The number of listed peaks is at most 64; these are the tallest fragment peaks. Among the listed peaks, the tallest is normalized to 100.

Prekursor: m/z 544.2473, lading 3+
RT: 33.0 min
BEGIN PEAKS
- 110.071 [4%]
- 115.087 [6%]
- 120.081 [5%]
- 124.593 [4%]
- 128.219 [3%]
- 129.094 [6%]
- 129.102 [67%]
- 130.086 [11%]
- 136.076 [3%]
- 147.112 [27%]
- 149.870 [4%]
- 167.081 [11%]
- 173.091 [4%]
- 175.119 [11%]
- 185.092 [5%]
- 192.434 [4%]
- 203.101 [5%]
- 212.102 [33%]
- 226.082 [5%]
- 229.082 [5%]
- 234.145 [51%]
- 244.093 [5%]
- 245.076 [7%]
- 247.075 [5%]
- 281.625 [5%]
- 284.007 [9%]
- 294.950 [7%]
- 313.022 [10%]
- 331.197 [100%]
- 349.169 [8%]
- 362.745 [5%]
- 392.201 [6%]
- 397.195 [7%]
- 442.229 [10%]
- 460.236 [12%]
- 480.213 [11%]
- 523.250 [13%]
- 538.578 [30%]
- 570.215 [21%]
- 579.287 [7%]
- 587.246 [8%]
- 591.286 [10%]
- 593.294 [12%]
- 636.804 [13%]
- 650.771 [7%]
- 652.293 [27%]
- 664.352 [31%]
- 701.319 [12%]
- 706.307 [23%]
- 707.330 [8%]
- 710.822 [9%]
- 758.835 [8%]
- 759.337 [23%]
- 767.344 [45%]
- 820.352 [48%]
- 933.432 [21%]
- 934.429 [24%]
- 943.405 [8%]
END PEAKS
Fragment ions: y1-H2O (129.10) | y1-NH3 (130.09) | y1 (147.11) | int. PS-H2O (167.08) | int. PS (185.09) | b2 (212.10) | int. NE-H2O (226.08) | y2 (234.15) | int. NE (244.09) | int. DM (247.08) | y3 (331.20) | b7-H2O++ (397.20) | y4-H2O (442.23) | y4 (460.24) | prec-NH3+++ (538.58) | b5 (570.22) | y5 (591.29) | y11-H2O++ (636.80) | b11++ (650.77) | y12-H2O++ (701.32) | y6 (706.31) | y13-NH3++ (758.84) | y13++ (767.34) | y7 (820.35) | y8 (933.43) | y8 isotope (934.43)
Peptide call: PNENDKLNDMEPSK
How sure: highly likely
Close rivals: n/a
Modified residues: none
Precursor error: -6.4 ppm
Backbone bonds with an ion: 11 of 13
Source protein: Vesicle-associated membrane protein-associated protein A (VAPA, Q9P0L0)
Species: Homo sapiens
Precursor neutral mass: 1629.720 Da
Order not fixed by the main ion series: E3-D5

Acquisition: The sample was taken from Homo sapiens. Fragmentation | HCD.